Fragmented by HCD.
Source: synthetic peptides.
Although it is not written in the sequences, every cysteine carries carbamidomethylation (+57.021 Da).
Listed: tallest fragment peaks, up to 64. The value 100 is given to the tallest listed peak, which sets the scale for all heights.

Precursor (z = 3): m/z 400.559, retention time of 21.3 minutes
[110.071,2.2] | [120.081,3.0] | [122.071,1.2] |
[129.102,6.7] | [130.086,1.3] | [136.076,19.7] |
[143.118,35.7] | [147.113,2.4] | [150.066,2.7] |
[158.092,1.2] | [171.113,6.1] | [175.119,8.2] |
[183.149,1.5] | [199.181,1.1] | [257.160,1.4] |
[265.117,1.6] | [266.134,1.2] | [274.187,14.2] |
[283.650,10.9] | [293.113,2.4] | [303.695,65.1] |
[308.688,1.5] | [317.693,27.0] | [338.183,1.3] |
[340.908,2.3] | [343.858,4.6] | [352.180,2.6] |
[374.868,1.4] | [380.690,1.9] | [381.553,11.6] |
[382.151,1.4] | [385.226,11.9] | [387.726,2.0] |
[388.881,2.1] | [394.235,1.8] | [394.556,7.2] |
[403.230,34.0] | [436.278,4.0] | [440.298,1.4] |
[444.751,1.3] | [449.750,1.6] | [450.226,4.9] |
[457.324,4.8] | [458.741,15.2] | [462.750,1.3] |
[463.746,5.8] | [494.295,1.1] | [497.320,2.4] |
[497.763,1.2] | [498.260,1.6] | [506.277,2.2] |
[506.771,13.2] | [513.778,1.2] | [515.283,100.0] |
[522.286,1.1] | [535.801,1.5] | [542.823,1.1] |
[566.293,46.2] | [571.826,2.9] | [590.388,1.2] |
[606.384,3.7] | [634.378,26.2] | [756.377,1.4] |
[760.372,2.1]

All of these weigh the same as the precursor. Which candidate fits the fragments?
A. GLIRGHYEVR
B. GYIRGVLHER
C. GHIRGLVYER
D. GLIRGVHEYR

Best fit: A

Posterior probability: 99%
Peak annotations:
y1	175.119
y2	274.187
y3	403.230
y4	566.293
y4^2	283.650
y5^2	352.180
y6	760.372
y6^2	380.690
y7^2	458.741
y8^2	515.283
y8^3	343.858
y9^2	571.826
y9^3	381.553
b2	171.113
b4	440.298
b5	497.320
b6	634.378
b6^2	317.693
b8^2	463.746
y1-NH3	158.092
y2-NH3	257.160
y7-NH3^2	450.226
y8-H2O^2	506.277
y8-NH3^2	506.771
b6-H2O^2	308.688
a2	143.118
a6	606.384
precursor-H2O^3	394.556
YE-CO internal	265.117
YE internal	293.113
immonium H	110.071
immonium Y	136.076